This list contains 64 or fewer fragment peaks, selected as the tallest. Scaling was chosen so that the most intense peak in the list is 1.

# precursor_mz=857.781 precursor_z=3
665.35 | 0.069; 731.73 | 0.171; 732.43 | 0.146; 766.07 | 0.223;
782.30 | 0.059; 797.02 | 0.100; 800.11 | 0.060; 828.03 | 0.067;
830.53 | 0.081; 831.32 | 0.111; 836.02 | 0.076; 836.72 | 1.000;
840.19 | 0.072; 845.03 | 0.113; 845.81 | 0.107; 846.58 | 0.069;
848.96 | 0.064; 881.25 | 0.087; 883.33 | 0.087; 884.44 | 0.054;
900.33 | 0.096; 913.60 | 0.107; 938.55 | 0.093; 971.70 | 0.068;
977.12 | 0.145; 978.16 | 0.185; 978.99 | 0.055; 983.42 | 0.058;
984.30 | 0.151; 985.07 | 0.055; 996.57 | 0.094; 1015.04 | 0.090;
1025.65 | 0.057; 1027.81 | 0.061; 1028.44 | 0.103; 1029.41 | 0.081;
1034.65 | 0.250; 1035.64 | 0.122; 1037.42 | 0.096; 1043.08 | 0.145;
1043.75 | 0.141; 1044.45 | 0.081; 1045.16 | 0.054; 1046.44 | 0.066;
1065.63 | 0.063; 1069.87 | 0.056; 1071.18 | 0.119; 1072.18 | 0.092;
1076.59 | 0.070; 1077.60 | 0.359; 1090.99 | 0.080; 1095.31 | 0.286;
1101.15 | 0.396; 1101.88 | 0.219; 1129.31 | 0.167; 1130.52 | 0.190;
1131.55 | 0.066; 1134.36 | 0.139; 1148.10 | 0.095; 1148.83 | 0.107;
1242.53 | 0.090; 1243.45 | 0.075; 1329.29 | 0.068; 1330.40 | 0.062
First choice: M[+15.9949]ENILEVKDLQITFDTYAGKVK
Match confidence: confident
Runners-up: none close
Mods: oxidation on M1 | Calculated mass: 2570.3302 Da | Explained intensity: 35% | Bond coverage: 10 of 21 | Species: Trichococcus patagoniensis | Measured neutral mass: 2570.321 Da
Fragment assignments: y7 = 766.07, b14-H2O 2+ = 836.72, b7 = 845.03, y8 = 881.25, y16 2+ = 913.60, y17 2+ = 978.16, y9 = 1028.44, y9 iso1 = 1029.41, y18 2+ = 1034.65, b18 2+ or b9-NH3 = 1071.18, y10 = 1129.31, y20 2+ = 1148.10, y11 = 1242.53, y11 iso1 = 1243.45, b11 = 1329.29, b11 iso1 = 1330.40

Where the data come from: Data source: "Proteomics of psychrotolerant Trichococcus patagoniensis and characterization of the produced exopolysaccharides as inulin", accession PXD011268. Taxonomy: Trichococcus patagoniensis. Experimental condition: strain: DSM 18806T; material: cells; treatment: growth at 0 °C; extract: French press lysate, in-gel tryptic digest; fraction: gel slice c. Peptides were produced with trypsin as the protease. The measurements used LTQ Orbitrap as the mass spectrometer and CID for fragmentation. Fragment masses are of low resolution, good to about 0.5 m/z.